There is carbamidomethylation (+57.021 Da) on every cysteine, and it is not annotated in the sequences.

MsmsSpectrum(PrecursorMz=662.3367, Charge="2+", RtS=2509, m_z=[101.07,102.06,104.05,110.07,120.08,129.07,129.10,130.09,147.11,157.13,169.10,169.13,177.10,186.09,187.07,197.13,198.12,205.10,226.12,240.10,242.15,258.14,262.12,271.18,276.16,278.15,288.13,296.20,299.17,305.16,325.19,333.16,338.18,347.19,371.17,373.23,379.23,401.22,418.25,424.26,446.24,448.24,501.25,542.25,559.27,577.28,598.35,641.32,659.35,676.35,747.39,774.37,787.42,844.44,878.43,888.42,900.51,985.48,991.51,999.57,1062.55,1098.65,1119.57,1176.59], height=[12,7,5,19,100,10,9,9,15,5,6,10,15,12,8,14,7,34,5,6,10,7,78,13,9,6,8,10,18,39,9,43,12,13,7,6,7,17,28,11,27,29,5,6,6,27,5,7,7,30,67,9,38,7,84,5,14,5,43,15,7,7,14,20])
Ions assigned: 147.11 (y1 +K), 276.16 (y2 +E), 347.19 (y3 +A), 448.24 (y4 +T), 676.35 (y6 +VE), 878.43 (y8 +MA), 991.51 (y9 +L), 1062.55 (y10 +A), 1119.57 (y11 +G), 1176.59 (y12 +G), 205.10 (b2 +FG), 262.12 (b3 +G), 333.16 (b4 +A), 446.24 (b5 +L), 577.28 (b6 +M), 747.39 (b8 +AV), 129.10 (y1-H2O), 130.09 (y1-NH3), 258.14 (y2-H2O), 559.27 (b6-H2O), 177.10 (a2), 305.16 (a4), 418.25 (a5), 101.07 (internal GA-CO), 129.07 (internal GA), 186.09 (internal GGA), 242.15 (internal GAL), 299.17 (internal GGAL), 102.06 (immonium E), 104.05 (immonium M), 120.08 (immonium F)
Best candidate: FGGALMAVETAEK
Reliability: firm
Mods: none; Chemical formula: C58H94N14O19S; Theoretical neutral mass: 1322.6540 Da; Mass error: +3.6 ppm; Share of listed intensity explained: 72%; Backbone bonds with an ion: 12 of 12; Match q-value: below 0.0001; From protein: Aspartate-semialdehyde dehydrogenase (GPY51_20400, A0A6L9JP97); Protein positions: 317-329; Order not fixed by the main ion series: none

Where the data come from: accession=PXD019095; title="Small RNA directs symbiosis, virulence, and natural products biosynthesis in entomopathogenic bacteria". The sample was prepared from Photorhabdus laumondii. Digestion enzyme: trypsin. MS instrument: Q Exactive.